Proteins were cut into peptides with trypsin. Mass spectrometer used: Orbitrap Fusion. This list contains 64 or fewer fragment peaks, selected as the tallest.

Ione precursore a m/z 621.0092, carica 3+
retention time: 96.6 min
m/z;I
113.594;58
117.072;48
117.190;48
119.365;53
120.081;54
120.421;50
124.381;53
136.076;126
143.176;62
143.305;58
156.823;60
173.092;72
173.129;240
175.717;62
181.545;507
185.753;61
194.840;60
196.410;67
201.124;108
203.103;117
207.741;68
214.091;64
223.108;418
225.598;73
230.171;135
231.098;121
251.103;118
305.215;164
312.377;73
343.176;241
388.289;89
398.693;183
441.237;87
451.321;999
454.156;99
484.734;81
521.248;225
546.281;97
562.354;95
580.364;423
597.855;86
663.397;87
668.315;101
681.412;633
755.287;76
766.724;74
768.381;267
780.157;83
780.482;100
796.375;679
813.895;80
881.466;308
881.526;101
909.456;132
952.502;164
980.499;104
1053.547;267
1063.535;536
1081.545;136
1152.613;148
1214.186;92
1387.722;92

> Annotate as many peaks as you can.
451.321 y1 +K(tmtpro), 580.364 y2 +E, 681.412 y3 +T, 780.482 y4 +V, 881.526 y5 +T, 251.103 b2 +SY, 521.248 b4 +NR, 668.315 b5 +F, 796.375 b6 +Q, 398.693 b6²⁺, 909.456 b7 +I, 980.499 b8 +A, 1081.545 b9 +T, 562.354 y2-H2O, 663.397 y3-H2O, 1063.535 b9-H2O, 223.108 a2, 768.381 a6, 881.466 a7, 952.502 a8, 1053.547 a9, 173.092 int(AT), 173.129 int(TV-CO), 201.124 int(TV), 203.103 int(TE-CO), 231.098 int(TE), 546.281 int(NRFQ), 120.081 immonium F, 136.076 immonium Y, 305.215 cleaved tag

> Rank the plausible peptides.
{"SYNRFQIATVTEK(tmtpro)": 0.99}

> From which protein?
Proteasome subunit beta type-4 (Psmb4, P99026), residues 228 to 240.

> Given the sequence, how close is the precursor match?
Expected m/z 621.0095; deviation -0.4 ppm.